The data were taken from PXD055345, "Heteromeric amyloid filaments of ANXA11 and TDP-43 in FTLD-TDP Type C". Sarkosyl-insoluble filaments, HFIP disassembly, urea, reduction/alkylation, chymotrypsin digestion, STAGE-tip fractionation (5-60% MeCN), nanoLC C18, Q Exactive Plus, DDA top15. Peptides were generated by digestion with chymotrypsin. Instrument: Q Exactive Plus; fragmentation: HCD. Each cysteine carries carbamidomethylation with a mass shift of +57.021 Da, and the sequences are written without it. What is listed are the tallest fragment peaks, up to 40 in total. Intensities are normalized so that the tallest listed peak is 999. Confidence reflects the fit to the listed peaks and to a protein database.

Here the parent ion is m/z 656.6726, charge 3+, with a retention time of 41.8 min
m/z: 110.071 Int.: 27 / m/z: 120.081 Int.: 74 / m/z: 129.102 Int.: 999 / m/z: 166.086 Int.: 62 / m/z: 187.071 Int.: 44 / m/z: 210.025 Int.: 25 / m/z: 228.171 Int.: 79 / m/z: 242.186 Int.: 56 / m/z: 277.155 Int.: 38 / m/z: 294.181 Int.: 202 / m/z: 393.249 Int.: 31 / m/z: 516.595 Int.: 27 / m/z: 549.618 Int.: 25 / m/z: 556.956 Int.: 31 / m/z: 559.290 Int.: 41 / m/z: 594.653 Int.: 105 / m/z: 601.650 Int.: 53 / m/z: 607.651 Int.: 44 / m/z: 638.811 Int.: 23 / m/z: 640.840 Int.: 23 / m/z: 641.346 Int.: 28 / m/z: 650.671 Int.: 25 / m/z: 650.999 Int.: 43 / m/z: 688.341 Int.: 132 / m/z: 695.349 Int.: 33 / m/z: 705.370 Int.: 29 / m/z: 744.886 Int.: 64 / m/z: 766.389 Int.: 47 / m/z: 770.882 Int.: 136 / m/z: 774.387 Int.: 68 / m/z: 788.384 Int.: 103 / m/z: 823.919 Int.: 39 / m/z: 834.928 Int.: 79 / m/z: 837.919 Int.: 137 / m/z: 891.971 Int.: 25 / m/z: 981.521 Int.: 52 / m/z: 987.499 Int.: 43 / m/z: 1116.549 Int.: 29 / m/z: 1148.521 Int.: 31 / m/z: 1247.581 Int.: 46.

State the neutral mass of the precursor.
1966.996 Da, the result of (m/z minus 1.00728) times 3.

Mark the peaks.
166.09 is y1; 294.18 is y2; 393.25 is y3; 766.39 is y7; 981.52 is y9; 640.84 is y12²⁺; 705.37 is y13²⁺; 770.88 is y14²⁺; 834.93 is y15²⁺; 556.96 is y15³⁺; 594.65 is y16³⁺; 187.07 is b2; 559.29 is b5; 688.34 is b6; 987.50 is b9; 788.38 is b15²⁺; 837.92 is b16²⁺; 277.16 is y2-NH3; 650.67 is prec-H2O³⁺; 651.00 is prec-NH3³⁺; 228.17 is int. VK; 242.19 is int. IK; 120.08 is immonium F; 641.35 is y12²⁺ M+1

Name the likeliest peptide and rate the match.
ADIKMENGKSKGCGVVKF, probability 0.99